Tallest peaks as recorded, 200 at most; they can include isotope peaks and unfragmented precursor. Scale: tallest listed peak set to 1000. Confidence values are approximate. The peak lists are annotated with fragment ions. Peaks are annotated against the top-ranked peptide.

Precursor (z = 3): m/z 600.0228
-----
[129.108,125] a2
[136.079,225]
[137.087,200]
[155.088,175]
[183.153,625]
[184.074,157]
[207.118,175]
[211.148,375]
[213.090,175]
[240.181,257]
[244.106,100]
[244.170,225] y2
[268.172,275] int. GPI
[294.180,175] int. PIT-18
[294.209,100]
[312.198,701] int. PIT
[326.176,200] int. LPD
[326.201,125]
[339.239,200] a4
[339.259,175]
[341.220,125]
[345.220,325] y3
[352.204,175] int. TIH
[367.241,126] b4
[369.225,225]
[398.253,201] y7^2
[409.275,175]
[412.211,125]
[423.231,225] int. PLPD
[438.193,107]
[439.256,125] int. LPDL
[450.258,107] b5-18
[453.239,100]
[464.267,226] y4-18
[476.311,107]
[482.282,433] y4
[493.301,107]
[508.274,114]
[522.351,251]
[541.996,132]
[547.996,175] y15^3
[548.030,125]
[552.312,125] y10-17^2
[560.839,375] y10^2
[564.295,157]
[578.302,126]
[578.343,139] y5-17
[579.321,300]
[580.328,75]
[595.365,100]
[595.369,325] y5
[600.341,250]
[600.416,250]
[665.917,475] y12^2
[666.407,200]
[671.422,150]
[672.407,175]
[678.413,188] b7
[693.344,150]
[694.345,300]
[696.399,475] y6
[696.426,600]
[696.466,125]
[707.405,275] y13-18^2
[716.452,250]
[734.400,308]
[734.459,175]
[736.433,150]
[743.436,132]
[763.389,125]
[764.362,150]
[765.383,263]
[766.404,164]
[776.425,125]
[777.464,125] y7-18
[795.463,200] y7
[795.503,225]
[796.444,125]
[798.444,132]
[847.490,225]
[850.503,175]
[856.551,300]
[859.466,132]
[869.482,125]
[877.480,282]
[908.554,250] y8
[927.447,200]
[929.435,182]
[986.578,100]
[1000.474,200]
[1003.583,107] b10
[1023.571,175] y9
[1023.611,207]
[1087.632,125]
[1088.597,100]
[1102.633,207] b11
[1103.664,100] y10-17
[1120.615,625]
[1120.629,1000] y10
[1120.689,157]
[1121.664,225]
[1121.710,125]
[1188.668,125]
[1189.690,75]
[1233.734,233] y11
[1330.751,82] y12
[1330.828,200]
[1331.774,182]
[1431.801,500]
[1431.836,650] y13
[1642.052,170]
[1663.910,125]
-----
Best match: VGPITPLPDLVTIHTPK
Chance of being right: 0.99
Competing matches: nothing close
Chemical formula: C84H140N20O23
Mass error: +3.6 ppm
Share of listed intensity explained: 39%
Cleavages seen: 13 of 16
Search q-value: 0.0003
Stretches of unproven order: V1-G2, P3-I4, P16-K17

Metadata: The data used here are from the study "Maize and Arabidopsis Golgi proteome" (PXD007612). Organisms in this study: Arabidopsis thaliana and Zea mays. Digestion protease: trypsin. Recorded on TripleTOF 5600.